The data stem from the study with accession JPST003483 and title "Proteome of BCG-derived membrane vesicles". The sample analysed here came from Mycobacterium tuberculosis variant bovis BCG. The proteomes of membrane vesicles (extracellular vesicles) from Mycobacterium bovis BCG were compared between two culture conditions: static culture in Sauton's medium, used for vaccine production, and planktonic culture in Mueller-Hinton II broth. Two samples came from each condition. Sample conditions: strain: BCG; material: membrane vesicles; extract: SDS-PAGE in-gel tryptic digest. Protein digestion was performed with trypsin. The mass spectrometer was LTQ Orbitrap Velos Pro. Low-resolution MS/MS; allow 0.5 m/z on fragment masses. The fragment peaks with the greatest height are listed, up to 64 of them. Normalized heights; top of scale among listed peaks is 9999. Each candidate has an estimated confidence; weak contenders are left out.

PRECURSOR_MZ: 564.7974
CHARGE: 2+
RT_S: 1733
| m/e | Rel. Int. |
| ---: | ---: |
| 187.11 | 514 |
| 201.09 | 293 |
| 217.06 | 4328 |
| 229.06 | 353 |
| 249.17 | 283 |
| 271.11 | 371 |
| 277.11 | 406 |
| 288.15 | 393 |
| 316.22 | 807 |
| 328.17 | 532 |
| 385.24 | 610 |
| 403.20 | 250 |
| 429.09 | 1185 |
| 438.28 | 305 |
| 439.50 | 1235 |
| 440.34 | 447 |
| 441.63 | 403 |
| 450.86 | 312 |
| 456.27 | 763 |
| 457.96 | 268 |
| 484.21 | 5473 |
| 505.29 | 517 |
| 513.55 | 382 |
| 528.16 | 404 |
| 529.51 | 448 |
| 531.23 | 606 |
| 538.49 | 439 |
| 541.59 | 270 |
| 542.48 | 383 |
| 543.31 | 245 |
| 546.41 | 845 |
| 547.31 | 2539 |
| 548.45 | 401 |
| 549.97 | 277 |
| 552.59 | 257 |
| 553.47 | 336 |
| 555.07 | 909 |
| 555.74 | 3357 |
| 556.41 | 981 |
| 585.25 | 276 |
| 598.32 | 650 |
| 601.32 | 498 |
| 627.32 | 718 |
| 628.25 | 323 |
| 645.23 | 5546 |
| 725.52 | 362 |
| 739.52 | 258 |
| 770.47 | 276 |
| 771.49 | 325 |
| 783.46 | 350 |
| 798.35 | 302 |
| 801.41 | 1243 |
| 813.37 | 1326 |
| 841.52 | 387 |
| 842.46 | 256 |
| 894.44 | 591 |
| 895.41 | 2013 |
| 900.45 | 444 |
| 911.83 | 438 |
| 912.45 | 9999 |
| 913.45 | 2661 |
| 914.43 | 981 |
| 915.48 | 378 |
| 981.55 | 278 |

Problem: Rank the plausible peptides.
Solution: DIVGVNSQVPT (confident)

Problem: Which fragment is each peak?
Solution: 217.06 [y2] | 316.22 [y3] | 531.23 [y5] | 645.23 [y6] | 801.41 [y8] | 900.45 [y9] | 229.06 [b2] | 328.17 [b3] | 385.24 [b4] | 484.21 [b5] | 598.32 [b6] | 813.37 [b8] | 912.45 [b9] | 627.32 [y6-H2O] | 783.46 [y8-H2O] | 894.44 [b9-H2O] | 895.41 [b9-NH3] | 201.09 [a2] | 456.27 [a5] | 981.55 [a10] | 555.74 [p-H2O++] | 913.45 [b9 isotope]

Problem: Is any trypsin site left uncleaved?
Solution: Missed sites: 0.